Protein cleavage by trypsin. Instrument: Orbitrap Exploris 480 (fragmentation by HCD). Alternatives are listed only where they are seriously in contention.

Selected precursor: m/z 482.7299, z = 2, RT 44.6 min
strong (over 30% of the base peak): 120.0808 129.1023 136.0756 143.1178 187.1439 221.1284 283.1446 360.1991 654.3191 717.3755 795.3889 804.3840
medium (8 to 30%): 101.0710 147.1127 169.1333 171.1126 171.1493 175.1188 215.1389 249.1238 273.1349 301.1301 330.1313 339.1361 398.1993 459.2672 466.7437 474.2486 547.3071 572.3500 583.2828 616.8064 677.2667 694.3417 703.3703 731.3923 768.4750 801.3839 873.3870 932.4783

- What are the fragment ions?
  120.0808 F immonium
136.0756 Y immonium
175.1188 y1
283.1446 a2
583.2828 y5
654.3191 y6
801.3839 y7

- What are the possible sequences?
  #1 YFASASYR (99%)
Likely also present: RGDM[Oxidation]NSPVLVGGAR, charge 3, m/z 482.25; its peaks: y4 360.1991, y5 459.2672, y6 572.3500, b6 677.2667, y8 768.4750, b8 873.3870